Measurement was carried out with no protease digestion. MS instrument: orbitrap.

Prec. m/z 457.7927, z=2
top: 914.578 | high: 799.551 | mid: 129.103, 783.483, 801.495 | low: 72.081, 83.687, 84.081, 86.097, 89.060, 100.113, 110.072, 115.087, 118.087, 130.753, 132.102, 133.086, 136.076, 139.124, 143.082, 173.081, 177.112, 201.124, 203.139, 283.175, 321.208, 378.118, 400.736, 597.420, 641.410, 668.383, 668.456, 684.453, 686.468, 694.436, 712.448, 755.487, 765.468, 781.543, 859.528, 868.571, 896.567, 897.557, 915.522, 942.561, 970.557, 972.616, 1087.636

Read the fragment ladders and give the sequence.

The precursor, m/z 457.7927 with charge state 2+, has neutral mass 913.571 Da.

y-ion ladder, read starting at the C-terminus, from H2O plus a proton (19.018):
y1 132.102: +113.084 = L/I
y2 203.139: +71.037 = A
y ion 686.468: +483.329 = unidentified residues
y ion 799.551: +113.083 = L/I
From the final y ion to the full peptide (MH+): 115.03 = D

b series, read from the N-terminus, starting from a proton (1.007):
b ion 641.410: +640.403 = unidentified residues
b ion 712.448: +71.038 = A
b ion 783.483: +71.035 = A
Remainder from the last b ion to MH+ minus water: 113.08 = L/I

b 641.410 plus y 686.468 differs from the neutral mass plus two protons by 412.29 = unidentified residues

These singly charged ions give only part of the sequence: DL[412.29]AAL. L is written for L/I.

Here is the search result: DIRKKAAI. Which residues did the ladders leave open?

412.29 = RKK (calculated 412.291)
Its calculated mass is 913.571 Da, and the precursor gives 913.571.

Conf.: 95%
Peak assignments: imm(K-17) 84.081 | imm(L/I) 86.097 | y1 132.102 | a2 201.124 | y2 203.139 | b5^2 321.208 | b5 641.410 | a6 684.453 | y6 686.468 | b6-18 694.436 | b6 712.448 | a7 755.487 | b7-18 765.468 | b7 783.483 | y7 799.551 | parent 914.578